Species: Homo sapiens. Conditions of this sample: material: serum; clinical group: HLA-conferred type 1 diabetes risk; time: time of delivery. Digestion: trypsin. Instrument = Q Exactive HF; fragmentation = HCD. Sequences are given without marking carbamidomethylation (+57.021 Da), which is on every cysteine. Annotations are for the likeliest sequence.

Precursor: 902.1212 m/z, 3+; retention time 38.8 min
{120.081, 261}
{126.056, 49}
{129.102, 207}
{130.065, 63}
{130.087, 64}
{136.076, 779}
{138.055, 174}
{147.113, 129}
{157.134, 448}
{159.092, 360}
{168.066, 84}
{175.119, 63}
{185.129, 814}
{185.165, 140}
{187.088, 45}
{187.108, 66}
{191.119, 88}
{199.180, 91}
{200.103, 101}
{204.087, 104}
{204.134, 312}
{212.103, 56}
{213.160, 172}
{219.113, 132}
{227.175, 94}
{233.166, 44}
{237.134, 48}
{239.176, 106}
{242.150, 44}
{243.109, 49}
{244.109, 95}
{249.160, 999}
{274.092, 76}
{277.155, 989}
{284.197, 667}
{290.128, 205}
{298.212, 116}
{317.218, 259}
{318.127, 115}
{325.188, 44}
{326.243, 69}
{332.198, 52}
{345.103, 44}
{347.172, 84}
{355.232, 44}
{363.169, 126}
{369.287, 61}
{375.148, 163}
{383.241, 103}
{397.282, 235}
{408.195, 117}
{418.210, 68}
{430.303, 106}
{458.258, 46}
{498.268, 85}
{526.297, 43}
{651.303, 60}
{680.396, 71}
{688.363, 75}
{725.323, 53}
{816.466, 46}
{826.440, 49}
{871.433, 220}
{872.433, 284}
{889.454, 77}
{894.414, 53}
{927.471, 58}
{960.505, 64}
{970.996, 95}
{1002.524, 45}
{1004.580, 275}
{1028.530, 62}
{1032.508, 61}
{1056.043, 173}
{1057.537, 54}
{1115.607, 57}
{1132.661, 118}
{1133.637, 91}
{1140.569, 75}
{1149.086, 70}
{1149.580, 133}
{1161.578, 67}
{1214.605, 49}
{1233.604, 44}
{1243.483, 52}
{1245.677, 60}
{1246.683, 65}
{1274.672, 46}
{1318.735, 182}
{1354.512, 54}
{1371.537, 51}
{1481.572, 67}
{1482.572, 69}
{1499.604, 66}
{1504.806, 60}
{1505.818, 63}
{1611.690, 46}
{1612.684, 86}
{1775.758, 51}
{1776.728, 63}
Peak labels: a_2 (249.160), b_2 (277.155), Imm-Y (136.076), IIG internal (284.197), Imm-W (159.092), y_2 (204.134), y_9 (1004.580), Imm-F (120.081), y_3 (317.218), y_1-H2O (129.102), y_12 (1318.735), y_19 2+ (1056.043), MWG internal (375.148), y_20 2+ isotope (1149.580), y_1 (147.113), y_10 (1132.661), b_3 (408.195), MW internal (318.127), y_4 (430.303), y_17 2+ (970.996), WG internal (244.109), II internal (227.175), II-CO internal (199.180), y_20-NH3 2+ (1140.569), PNLSYI internal (688.363), y_6 (680.396), y_20 2+ (1149.086), y_2-NH3 (187.108), y_1-NH3 (130.087), y_13 isotope (1505.818), b_5 (651.303), y_13 (1504.806), y_16 2+ (927.471), PN internal (212.103), y_21 2+ (1214.605), y_14 2+ (826.440), PNL internal (325.188)
Assignment: YLMWGLSSDFWGEKPNLSYIIGK, near certain, 99%
Modifications: none | Molecular formula: C129H186N28O34S | Precursor mass error: +0.4 ppm | Intensity explained: 55% | Organism: Homo sapiens